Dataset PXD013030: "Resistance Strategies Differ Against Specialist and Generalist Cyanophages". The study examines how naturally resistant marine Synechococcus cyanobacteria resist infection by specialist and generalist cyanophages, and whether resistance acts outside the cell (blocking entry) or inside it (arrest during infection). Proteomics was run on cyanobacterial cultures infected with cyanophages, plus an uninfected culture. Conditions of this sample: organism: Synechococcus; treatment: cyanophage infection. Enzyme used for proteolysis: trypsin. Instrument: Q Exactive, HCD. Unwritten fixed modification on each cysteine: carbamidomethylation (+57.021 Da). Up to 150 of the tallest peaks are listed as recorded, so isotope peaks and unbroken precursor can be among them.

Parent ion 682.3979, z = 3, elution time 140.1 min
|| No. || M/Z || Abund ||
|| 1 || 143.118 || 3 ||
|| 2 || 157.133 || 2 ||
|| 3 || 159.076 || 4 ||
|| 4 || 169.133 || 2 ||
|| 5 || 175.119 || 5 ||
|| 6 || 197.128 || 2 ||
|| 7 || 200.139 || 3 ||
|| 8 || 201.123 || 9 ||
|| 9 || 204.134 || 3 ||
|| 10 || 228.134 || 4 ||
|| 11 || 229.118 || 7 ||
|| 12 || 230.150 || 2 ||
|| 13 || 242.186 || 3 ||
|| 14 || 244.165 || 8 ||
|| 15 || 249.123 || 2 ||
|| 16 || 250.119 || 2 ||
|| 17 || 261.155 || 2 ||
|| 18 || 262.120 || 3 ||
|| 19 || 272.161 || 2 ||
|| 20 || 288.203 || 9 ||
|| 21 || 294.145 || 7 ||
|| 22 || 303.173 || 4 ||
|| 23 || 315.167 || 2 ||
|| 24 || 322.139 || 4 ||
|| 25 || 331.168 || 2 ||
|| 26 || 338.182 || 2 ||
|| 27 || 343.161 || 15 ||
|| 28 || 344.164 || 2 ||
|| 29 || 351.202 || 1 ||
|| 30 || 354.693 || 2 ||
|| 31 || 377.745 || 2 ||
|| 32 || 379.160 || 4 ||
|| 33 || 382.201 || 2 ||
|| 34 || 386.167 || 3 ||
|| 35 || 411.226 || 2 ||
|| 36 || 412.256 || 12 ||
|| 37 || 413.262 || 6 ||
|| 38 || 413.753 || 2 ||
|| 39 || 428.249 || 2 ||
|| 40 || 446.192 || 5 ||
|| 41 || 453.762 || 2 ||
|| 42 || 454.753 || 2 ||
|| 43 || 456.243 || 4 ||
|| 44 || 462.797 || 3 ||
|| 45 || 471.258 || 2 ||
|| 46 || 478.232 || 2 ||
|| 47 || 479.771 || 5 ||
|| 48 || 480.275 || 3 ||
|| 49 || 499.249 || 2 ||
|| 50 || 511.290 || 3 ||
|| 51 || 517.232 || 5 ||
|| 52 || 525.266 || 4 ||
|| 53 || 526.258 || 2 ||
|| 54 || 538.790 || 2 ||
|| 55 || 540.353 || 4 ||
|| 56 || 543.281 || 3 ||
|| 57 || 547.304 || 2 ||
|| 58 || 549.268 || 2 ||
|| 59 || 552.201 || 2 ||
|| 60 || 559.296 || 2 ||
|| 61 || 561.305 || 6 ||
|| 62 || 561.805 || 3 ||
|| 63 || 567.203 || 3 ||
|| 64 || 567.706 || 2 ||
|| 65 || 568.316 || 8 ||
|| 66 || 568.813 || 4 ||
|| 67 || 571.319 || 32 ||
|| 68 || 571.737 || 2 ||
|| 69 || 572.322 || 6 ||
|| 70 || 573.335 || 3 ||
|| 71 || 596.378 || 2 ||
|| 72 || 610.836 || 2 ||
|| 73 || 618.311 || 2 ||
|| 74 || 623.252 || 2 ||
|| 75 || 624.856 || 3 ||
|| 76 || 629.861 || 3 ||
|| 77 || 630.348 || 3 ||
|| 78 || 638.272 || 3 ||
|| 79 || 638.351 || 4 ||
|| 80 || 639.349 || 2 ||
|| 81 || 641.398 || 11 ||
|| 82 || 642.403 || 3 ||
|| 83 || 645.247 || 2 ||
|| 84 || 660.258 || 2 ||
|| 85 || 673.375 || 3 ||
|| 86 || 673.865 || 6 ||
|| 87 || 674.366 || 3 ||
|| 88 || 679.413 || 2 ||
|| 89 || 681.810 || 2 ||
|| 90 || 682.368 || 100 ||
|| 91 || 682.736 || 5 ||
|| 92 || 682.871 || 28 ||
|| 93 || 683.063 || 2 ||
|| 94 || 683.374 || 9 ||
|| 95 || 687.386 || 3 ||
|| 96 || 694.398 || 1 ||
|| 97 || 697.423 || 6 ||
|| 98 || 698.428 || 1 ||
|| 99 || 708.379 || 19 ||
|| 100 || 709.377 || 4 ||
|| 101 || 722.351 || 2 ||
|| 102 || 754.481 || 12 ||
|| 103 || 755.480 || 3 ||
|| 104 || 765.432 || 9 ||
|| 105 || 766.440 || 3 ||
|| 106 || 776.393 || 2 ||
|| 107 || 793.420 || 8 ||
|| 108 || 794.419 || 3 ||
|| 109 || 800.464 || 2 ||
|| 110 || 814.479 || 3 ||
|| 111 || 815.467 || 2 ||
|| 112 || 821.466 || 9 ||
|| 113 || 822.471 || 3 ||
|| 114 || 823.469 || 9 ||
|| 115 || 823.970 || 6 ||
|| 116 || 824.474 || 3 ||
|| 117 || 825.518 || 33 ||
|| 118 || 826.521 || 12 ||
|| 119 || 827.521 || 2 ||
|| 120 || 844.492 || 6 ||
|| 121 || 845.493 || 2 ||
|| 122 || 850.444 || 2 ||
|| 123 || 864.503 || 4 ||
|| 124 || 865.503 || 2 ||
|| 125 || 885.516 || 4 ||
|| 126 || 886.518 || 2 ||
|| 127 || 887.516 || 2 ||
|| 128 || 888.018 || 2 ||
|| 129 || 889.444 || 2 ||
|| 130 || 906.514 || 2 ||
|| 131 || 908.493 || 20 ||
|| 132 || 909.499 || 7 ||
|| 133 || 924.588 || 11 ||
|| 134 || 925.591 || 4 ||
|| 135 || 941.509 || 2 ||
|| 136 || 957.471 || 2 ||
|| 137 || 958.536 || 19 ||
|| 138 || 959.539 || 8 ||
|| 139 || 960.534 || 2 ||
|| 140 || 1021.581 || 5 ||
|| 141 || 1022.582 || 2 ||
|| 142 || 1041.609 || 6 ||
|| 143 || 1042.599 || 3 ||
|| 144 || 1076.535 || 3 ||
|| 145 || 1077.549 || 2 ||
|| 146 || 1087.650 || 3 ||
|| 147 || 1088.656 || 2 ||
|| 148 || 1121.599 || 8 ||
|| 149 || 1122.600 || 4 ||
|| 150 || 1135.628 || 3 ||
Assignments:
m/z 244.165: y2
m/z 412.256: y4
m/z 540.353: y5
m/z 641.398: y6
m/z 754.481: y7
m/z 377.745: y7++
m/z 825.518: y8
m/z 924.588: y9
m/z 462.797: y9++
m/z 1087.650: y10
m/z 823.469: y15++
m/z 887.516: y16++
m/z 159.076: b2
m/z 272.161: b3
m/z 596.378: b6
m/z 697.423: b7
m/z 844.492: b8
m/z 958.536: b9
m/z 479.771: b9++
m/z 1121.599: b10
m/z 561.305: b10++
m/z 610.836: b11++
m/z 679.413: b7-H2O
m/z 941.509: b9-NH3
m/z 471.258: b9-NH3++
m/z 722.351: int. PVTFNY
m/z 413.262: y4 iso1
m/z 480.275: b9++ iso1
m/z 561.805: b10++ iso1
m/z 642.403: y6 iso1
m/z 698.428: b7 iso1
m/z 755.480: y7 iso1
m/z 823.970: y15++ iso1
m/z 824.474: y15++ iso2
m/z 826.521: y8 iso1
m/z 827.521: y8 iso2
m/z 845.493: b8 iso1
m/z 888.018: y16++ iso1
m/z 925.591: y9 iso1
m/z 959.539: b9 iso1
m/z 960.534: b9 iso2
m/z 1088.656: y10 iso1
m/z 1122.600: b10 iso1
Candidate: SAIKPVTFNYVALTKPAPK
Posterior probability: 99%
Elemental formula: C97H157N23O25 | Cleavages seen: 14 of 18 | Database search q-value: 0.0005 | Measured neutral mass: 2044.172 Da | Peptide ends: one end was not made by the enzyme